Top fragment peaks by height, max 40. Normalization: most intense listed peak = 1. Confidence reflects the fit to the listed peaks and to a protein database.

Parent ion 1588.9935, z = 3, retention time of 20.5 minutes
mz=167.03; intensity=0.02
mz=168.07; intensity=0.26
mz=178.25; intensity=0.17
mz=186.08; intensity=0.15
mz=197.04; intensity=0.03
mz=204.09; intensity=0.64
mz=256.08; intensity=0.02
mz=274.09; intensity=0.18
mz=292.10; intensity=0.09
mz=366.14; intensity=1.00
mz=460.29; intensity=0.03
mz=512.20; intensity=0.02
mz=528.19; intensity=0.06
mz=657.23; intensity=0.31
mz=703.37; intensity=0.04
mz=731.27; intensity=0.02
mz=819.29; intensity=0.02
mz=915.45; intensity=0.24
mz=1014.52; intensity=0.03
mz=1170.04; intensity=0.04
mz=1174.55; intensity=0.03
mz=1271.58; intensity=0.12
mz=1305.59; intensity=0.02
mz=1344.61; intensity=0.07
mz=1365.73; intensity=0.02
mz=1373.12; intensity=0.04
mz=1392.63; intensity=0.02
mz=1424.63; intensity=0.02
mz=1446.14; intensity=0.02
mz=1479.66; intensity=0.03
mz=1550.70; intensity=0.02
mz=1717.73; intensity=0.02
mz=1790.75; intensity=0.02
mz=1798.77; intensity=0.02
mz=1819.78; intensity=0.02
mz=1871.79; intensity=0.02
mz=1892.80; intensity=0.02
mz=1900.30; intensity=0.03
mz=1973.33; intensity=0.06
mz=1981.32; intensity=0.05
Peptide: GLTFQQN(+2424.87)ASSMC(+57.02)VPDQDTAIR at M+1
Reliability: 0.90
Formula: C189H307N35O102S2
Calculated monoisotopic mass: 4762.9353 Da
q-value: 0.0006
Observed mass: 4763.959 Da (M+1 peak)
Order not shown by the fragments: G1-N7, P14-D15, Q16-D17, T18-R21
Peak identities:
460.29 y4
703.37 y6
915.45 y8
1014.52 y9
1174.55 y10
1305.59 y11
1392.63 y12
1479.66 y13
1550.70 y14
1424.63 b13
168.07 HexNAc-2H2O
186.08 HexNAc-H2O
204.09 HexNAc
274.09 NeuAc-H2O
292.10 NeuAc
366.14 HexHexNAc
512.20 HexHexNAcFuc
528.19 Hex2HexNAc
657.23 HexHexNAcNeuAc
1170.04 Y0^2
1271.58 Y1^2
1344.61 Y1+Fuc^2
1373.12 Y2^2
1446.14 Y2+Fuc^2

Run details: Sample species: Homo sapiens. Conditions of this sample: material: blood plasma IgG; clinical group: healthy control. The peptides come from proteins digested with trypsin. Instrument and fragmentation method: Orbitrap Fusion Lumos, HCD.